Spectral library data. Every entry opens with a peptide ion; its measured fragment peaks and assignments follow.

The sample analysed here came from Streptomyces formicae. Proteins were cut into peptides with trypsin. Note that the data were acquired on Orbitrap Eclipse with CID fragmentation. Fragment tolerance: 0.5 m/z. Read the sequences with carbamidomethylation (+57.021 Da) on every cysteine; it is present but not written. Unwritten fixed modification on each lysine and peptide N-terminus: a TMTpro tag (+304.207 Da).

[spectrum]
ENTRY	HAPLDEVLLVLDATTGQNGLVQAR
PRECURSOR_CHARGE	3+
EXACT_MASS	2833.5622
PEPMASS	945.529
# ProductMz	Rel. Int.	Ion
374.2	26	y3
473.3	18	y4
517.3	5
533.6	5
534.2	4
552.2	4
553.2	6
590.5	8	b8++
590.9	4
603.4	10
643.4	19	y6
644.2	4
646.9	29	b9++
667.4	9
696.3	17
696.7	14	b10++
697.4	5
714.3	6
740.2	4
753.0	14	b11++
753.7	5
757.4	21	y7
757.9	6
758.4	4
759.5	4
780.3	6
798.1	4
810.5	28
811.0	18	b12++
822.4	6
830.4	6
832.4	5
837.5	6
845.9	28	b13++
846.5	23
847.3	6
852.4	6
872.5	5
874.4	6
882.6	6
885.5	10	y8
887.5	21	b14-H2O++
888.0	18
893.4	11
895.9	13
896.5	19	b14++
897.0	11
900.6	6
901.0	7
901.5	12
909.7	7
910.6	11
914.9	8
917.5	21
919.2	22
919.6	11
924.5	11	y9-H2O
924.8	6
925.5	21	y9-NH3 or y18-H2O++
927.4	66
928.0	21
928.5	8
929.1	9
929.6	10
933.3	9
933.9	26
934.3	7
1025.5	4	y10-H2O
1039.6	22
1040.0	24	b17++
1043.7	16	y10
1044.5	5	y10 iso1
1048.5	5
1066.6	5	b7
1096.3	5
1096.6	28	b18++
1097.1	18
1110.5	5
1125.0	13	b19++
1144.7	15	y11
1145.5	4
1163.7	4
1168.5	5
1179.8	4	b8
1181.7	30
1182.1	45	b20++
1182.7	5
1215.7	6	y12
1222.7	9
1223.2	10
1231.1	100	b21++
1231.7	75
1286.7	10
1295.2	39	b22++
1295.7	38
1296.1	4
1313.7	6
1330.7	28
1331.2	23	b23++
1331.6	7
Est. probability: 0.99